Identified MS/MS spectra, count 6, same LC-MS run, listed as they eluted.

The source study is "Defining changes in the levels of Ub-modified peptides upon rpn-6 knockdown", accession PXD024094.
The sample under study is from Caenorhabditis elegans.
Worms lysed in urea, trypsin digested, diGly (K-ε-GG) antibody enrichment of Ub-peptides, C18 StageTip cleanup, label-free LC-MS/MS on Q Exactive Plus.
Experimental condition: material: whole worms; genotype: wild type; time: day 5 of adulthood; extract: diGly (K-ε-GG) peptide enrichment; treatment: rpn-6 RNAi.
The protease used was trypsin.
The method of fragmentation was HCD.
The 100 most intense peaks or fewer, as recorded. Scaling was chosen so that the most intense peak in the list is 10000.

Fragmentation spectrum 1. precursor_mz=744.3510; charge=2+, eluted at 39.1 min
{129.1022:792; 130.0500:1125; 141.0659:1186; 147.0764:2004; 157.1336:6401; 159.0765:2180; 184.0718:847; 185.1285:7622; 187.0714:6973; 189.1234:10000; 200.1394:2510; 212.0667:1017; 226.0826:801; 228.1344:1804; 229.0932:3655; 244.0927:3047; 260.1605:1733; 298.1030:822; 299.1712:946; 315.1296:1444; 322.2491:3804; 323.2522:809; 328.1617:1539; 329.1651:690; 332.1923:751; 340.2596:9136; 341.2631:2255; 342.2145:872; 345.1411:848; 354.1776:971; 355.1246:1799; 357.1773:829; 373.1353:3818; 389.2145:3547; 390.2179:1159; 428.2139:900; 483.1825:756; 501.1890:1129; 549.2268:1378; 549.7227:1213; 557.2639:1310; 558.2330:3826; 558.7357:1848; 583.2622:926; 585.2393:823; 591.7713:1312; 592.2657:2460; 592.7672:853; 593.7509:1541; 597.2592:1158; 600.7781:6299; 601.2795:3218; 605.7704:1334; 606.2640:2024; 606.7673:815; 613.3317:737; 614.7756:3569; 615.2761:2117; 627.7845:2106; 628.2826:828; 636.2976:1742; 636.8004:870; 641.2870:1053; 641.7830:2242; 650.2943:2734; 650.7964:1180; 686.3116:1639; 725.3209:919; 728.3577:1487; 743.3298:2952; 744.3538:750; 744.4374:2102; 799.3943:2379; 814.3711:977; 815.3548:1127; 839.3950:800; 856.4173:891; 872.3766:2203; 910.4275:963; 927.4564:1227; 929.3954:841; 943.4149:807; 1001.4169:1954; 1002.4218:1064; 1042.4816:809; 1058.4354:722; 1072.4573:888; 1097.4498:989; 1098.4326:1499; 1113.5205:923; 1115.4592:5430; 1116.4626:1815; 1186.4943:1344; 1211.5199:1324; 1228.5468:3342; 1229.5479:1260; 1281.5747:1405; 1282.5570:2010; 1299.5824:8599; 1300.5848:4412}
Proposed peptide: GEGEQK[+114.0429]EENIAIG (confidence 99%)
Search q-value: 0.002
Explained peaks:
157.1336 internal-IA-CO
159.0765 a_2
185.1285 internal-IA
187.0714 b_2
189.1234 y_2
200.1394 internal-NI-CO
226.0826 b_3-H2O
228.1344 internal-NI
244.0927 b_3
260.1605 y_3
299.1712 internal-NIA
315.1296 internal-GEQ
345.1411 a_4
355.1246 b_4-H2O
357.1773 internal-ENI
373.1353 b_4
428.2139 internal-ENIA
483.1825 b_5-H2O
501.1890 b_5
549.2268 b_9-H2O++
557.2639 internal-GEQK[+114.0429]
558.2330 b_9++
558.7357 b_9++ M+1
605.7704 b_10-H2O++
606.2640 b_10-NH3++
606.7673 b_10-NH3++ M+1
614.7756 b_10++
615.2761 internal-K[+114.0429]EEN
641.2870 b_11-H2O++
641.7830 b_11-NH3++
650.2943 b_11++
650.7964 b_11++ M+1
725.3209 b_6-H2O
744.3538 parent++
872.3766 b_7
1001.4169 b_8
1002.4218 b_8 M+1
1097.4498 b_9-H2O
1098.4326 b_9-NH3
1115.4592 b_9
1116.4626 b_9 M+1
1211.5199 b_10-NH3
1228.5468 b_10
1229.5479 b_10 M+1
1281.5747 b_11-H2O
1282.5570 b_11-NH3
1299.5824 b_11
1300.5848 b_11 M+1

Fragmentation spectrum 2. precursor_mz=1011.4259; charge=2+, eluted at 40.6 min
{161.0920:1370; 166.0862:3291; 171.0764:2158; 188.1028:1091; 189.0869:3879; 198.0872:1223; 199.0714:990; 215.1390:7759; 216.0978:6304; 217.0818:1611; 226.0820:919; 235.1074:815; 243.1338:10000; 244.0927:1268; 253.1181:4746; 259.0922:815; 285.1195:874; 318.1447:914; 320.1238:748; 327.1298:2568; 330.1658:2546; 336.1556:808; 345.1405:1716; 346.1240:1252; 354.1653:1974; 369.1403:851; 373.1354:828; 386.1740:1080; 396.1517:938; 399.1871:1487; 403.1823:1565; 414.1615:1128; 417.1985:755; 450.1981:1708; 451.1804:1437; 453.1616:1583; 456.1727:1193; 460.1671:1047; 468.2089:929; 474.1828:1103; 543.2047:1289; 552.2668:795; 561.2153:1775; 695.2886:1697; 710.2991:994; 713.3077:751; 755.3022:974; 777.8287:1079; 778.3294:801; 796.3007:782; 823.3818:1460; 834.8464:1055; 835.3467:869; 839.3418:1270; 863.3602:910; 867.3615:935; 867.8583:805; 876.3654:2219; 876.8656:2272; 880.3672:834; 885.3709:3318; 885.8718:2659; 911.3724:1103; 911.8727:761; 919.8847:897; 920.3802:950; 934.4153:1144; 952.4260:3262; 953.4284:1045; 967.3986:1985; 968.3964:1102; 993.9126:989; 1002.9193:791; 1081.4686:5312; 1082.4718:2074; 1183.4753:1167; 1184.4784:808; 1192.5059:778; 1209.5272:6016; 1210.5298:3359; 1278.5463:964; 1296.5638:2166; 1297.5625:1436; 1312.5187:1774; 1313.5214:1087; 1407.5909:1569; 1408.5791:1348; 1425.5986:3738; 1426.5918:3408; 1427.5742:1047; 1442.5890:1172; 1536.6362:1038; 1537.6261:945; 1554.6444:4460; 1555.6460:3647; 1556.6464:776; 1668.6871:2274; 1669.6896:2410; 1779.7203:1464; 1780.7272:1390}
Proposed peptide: IESSYDKEEQSEENTSF (confidence 99%)
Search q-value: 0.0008
Explained peaks:
161.0920 internal-TS-CO
166.0862 y_1
171.0764 internal-TS-H2O
188.1028 internal-QS-CO
189.0869 internal-TS
198.0872 internal-QS-H2O
199.0714 internal-ES-H2O
215.1390 a_2
216.0978 internal-QS
217.0818 internal-ES
226.0820 internal-EN-H2O
235.1074 y_2-H2O
243.1338 b_2
244.0927 internal-EN
253.1181 y_2
259.0922 internal-EE
327.1298 internal-EQS-H2O
330.1658 b_3
336.1556 y_3-H2O
345.1405 internal-EQS
346.1240 internal-SEE
354.1653 y_3
373.1354 internal-EEN
399.1871 b_4-H2O
417.1985 b_4
450.1981 y_4-H2O
451.1804 y_4-NH3
453.1616 internal-SSYD
460.1671 internal-SEEN
468.2089 y_4
474.1828 internal-EEQS
695.2886 b_6
713.3077 b_12++
777.8287 b_13++
778.3294 b_13++ M+1
796.3007 y_7-NH3
823.3818 b_7
834.8464 b_14++
835.3467 b_14++ M+1
876.3654 b_15-H2O++
876.8656 b_15-H2O++ M+1
885.3709 b_15++
885.8718 b_15++ M+1
919.8847 b_16-H2O++
920.3802 b_16-H2O++ M+1
934.4153 b_8-H2O
952.4260 b_8
953.4284 b_8 M+1
1002.9193 parent-NH3++
1081.4686 b_9
1082.4718 b_9 M+1
1192.5059 b_10-NH3
1209.5272 b_10
1210.5298 b_10 M+1
1278.5463 b_11-H2O
1296.5638 b_11
1297.5625 b_11 M+1
1407.5909 b_12-H2O
1425.5986 b_12
1426.5918 b_12 M+1
1442.5890 y_12
1536.6362 b_13-H2O
1554.6444 b_13
1555.6460 b_13 M+1
1556.6464 b_13 M+2
1668.6871 b_14
1669.6896 b_14 M+1
1779.7203 y_15
1780.7272 y_15 M+1

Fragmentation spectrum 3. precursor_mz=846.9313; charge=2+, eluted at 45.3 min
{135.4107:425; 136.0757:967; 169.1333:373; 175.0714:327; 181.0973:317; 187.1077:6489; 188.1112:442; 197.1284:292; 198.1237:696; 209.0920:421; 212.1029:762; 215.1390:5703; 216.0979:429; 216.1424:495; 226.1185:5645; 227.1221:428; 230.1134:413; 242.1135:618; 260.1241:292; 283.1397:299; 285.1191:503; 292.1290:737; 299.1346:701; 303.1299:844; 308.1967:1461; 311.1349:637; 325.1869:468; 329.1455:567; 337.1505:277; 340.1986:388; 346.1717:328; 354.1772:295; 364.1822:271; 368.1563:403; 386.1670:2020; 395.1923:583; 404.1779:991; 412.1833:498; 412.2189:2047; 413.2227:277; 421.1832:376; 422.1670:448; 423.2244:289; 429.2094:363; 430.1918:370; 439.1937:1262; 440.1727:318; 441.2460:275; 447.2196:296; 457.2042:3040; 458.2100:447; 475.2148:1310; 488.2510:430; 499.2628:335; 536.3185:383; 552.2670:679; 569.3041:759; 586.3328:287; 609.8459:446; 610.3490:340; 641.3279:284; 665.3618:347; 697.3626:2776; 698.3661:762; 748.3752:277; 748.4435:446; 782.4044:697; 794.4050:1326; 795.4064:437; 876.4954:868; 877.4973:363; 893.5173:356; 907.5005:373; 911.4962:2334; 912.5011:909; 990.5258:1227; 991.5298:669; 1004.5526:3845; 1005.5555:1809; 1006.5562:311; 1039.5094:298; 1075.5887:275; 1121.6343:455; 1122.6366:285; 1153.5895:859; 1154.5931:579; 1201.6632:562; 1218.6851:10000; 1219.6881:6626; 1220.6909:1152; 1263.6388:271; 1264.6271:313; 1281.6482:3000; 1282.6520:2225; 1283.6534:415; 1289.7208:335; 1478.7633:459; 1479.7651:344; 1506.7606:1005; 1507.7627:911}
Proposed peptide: K[+114.0429]PPVEEPVYQPQPA (confidence 99%)
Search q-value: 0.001
Explained peaks:
136.0757 imm. Y
187.1077 y_2
188.1112 y_2 M+1
340.1986 b_2
354.1772 internal-QPQ
395.1923 y_4-NH3
412.2189 y_4
413.2227 y_4 M+1
423.2244 internal-PPVE
488.2510 internal-PVYQ
536.3185 b_4
552.2670 internal-PPVEE
641.3279 b_10++
665.3618 b_5
794.4050 b_6
795.4064 b_6 M+1
990.5258 b_8
991.5298 b_8 M+1
1153.5895 b_9
1154.5931 b_9 M+1
1263.6388 b_10-H2O
1264.6271 b_10-NH3
1281.6482 b_10
1282.6520 b_10 M+1
1283.6534 b_10 M+2
1478.7633 a_12
1479.7651 a_12 M+1
1506.7606 b_12
1507.7627 b_12 M+1

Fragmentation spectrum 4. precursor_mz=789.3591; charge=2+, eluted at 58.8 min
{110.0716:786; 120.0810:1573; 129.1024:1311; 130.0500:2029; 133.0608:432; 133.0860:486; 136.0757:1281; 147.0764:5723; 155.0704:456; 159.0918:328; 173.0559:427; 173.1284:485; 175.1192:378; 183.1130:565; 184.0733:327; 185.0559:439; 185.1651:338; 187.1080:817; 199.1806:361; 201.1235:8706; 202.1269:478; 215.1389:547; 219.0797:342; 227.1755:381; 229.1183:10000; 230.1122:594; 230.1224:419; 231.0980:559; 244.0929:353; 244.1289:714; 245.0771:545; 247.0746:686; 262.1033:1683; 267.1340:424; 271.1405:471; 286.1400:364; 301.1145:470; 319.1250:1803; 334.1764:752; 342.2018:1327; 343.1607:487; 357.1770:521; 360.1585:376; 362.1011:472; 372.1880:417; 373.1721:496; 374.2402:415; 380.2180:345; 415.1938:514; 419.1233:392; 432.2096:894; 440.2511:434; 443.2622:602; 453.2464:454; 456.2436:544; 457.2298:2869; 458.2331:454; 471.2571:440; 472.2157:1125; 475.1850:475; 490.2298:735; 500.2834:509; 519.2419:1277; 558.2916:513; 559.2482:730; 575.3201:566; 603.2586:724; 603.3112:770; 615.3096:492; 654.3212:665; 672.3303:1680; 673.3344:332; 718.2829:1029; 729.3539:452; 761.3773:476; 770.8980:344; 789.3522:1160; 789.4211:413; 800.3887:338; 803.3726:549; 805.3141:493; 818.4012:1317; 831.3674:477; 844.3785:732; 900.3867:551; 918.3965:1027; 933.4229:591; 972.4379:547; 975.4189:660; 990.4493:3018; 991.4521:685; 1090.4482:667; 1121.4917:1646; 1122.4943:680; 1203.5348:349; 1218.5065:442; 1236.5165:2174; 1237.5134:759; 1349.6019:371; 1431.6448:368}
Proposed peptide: DLIDMGDGK[+114.0429]SLGDQ (confidence 99%)
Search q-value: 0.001
Explained peaks:
130.0500 y_1-NH3
147.0764 y_1
173.0559 internal-GD
199.1806 internal-LI-CO
201.1235 a_2
202.1269 a_2 M+1
219.0797 internal-DM-CO
227.1755 internal-LI
229.1183 b_2
230.1224 b_2 M+1
244.0929 y_2-H2O
245.0771 y_2-NH3
247.0746 internal-DM
262.1033 y_2
286.1400 internal-LGD
301.1145 y_3-H2O
319.1250 y_3
342.2018 b_3
360.1585 internal-IDM
373.1721 internal-SLGD
415.1938 internal-DGK[+114.0429]
419.1233 internal-DMGD
432.2096 y_4
443.2622 internal-K[+114.0429]SL
457.2298 b_4
458.2331 b_4 M+1
472.2157 internal-GDGK[+114.0429]
500.2834 internal-GK[+114.0429]SL
519.2419 y_5
761.3773 y_6
800.3887 y_7-H2O
818.4012 y_7
933.4229 y_8
972.4379 y_9-H2O
990.4493 y_9
991.4521 y_9 M+1
1121.4917 y_10
1122.4943 y_10 M+1
1218.5065 y_11-H2O
1236.5165 y_11
1237.5134 y_11 M+1
1349.6019 y_12
1431.6448 b_13

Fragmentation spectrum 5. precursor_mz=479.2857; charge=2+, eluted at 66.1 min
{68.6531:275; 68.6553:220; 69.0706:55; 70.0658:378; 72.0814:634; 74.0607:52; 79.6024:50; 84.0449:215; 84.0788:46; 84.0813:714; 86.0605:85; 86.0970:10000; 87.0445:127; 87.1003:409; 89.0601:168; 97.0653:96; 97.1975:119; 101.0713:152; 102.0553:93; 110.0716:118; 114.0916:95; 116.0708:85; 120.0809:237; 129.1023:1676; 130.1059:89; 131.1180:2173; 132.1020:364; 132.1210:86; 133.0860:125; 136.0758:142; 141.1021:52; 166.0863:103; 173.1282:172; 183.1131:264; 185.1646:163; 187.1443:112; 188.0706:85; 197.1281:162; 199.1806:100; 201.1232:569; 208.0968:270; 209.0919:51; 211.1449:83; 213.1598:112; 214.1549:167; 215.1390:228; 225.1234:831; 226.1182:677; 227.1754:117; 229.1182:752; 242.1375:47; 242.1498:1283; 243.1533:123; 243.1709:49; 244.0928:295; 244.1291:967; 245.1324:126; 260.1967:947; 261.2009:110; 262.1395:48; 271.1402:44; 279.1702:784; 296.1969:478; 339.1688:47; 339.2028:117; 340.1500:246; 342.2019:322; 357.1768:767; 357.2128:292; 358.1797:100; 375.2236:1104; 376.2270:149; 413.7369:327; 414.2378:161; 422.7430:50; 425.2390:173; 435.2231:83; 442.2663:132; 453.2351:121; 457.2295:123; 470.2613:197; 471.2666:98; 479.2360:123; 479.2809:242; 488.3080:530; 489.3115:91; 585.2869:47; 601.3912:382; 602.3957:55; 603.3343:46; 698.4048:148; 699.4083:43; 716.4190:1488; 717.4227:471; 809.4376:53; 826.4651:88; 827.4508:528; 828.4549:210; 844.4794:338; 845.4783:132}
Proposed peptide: LQDLIDKL (confidence 99%)
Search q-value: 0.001
Explained peaks:
84.0449 imm. Q-NH3
84.0813 imm. K-NH3
86.0970 imm. L/I
87.1003 imm. L/I M+1
101.0713 imm. Q
114.0916 y_1-H2O
132.1020 y_1
199.1806 internal-LI-CO
201.1232 internal-DL-CO
214.1549 a_2
225.1234 b_2-NH3
227.1754 internal-LI
229.1182 internal-DL
242.1498 b_2
243.1533 b_2 M+1
243.1709 y_2-NH3
244.0928 internal-QD
244.1291 internal-DK
245.1324 internal-DK M+1
260.1967 y_2
261.2009 y_2 M+1
339.1688 b_3-H2O
340.1500 b_3-NH3
342.2019 internal-DLI
357.1768 b_3
357.2128 y_3-H2O
358.1797 b_3 M+1
375.2236 y_3
376.2270 y_3 M+1
413.7369 b_7++
414.2378 b_7++ M+1
422.7430 y_7++
442.2663 a_4
453.2351 b_4-NH3
457.2295 internal-DLID
470.2613 b_4
471.2666 b_4 M+1
479.2809 parent++
488.3080 y_4
489.3115 y_4 M+1
601.3912 y_5
602.3957 y_5 M+1
698.4048 y_6-H2O
699.4083 y_6-H2O M+1
716.4190 y_6
717.4227 y_6 M+1
809.4376 b_7-NH3
826.4651 b_7
827.4508 y_7-NH3
828.4549 y_7-NH3 M+1
844.4794 y_7
845.4783 y_7 M+1

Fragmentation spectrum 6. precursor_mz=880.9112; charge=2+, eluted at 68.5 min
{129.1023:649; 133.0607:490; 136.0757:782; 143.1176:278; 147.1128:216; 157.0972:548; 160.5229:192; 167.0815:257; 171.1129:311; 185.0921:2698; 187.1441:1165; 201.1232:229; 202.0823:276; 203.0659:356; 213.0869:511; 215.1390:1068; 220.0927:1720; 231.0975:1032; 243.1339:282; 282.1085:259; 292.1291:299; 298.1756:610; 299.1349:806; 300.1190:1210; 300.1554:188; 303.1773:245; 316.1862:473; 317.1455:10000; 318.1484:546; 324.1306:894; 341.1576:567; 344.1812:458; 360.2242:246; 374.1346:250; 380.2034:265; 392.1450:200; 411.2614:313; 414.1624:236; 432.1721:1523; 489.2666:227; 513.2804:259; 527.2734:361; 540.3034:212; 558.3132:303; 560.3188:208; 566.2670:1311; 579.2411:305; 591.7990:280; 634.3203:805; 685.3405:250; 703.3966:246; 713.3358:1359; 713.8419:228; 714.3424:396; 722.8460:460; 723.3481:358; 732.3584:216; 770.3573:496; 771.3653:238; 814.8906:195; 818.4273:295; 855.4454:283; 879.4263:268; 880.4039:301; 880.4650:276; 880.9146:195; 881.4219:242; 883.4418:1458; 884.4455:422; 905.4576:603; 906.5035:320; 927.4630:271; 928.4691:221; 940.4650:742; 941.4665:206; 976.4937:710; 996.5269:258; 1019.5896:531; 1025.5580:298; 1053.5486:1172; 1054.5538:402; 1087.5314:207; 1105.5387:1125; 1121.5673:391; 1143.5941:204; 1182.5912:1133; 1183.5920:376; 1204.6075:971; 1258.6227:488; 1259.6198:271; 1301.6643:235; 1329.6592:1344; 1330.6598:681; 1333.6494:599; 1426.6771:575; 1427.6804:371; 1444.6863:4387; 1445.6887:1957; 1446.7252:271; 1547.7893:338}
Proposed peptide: DAHK[+114.0429]FGLGLEFDPSN (confidence 90%)
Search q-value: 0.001
Explained peaks:
133.0607 y_1
143.1176 internal-GL-CO
157.0972 internal-PS-CO
167.0815 internal-PS-H2O
171.1129 internal-GL
185.0921 internal-PS
202.0823 y_2-H2O
203.0659 y_2-NH3
213.0869 internal-DP
215.1390 internal-LE-CO
220.0927 y_2
243.1339 internal-LE
299.1349 y_3-H2O
300.1190 y_3-NH3
300.1554 internal-GLE
317.1455 y_3
318.1484 y_3 M+1
324.1306 b_3
374.1346 internal-EFD-H2O
380.2034 internal-HK[+114.0429]
392.1450 internal-EFD
414.1624 y_4-H2O
432.1721 y_4
527.2734 b_9++
560.3188 internal-K[+114.0429]FGL
566.2670 b_4
579.2411 y_5
591.7990 b_10++
685.3405 a_5
713.3358 b_5
714.3424 b_5 M+1
722.8460 b_12++
723.3481 b_12++ M+1
770.3573 b_6
771.3653 b_6 M+1
814.8906 b_14++
855.4454 a_7
880.9146 parent++
881.4219 parent++ M+1
883.4418 b_7
884.4455 b_7 M+1
940.4650 b_8
941.4665 b_8 M+1
1025.5580 a_9
1053.5486 b_9
1054.5538 b_9 M+1
1182.5912 b_10
1183.5920 b_10 M+1
1301.6643 a_11
1329.6592 b_11
1330.6598 b_11 M+1
1426.6771 b_12-H2O
1427.6804 b_12-H2O M+1
1444.6863 b_12
1445.6887 b_12 M+1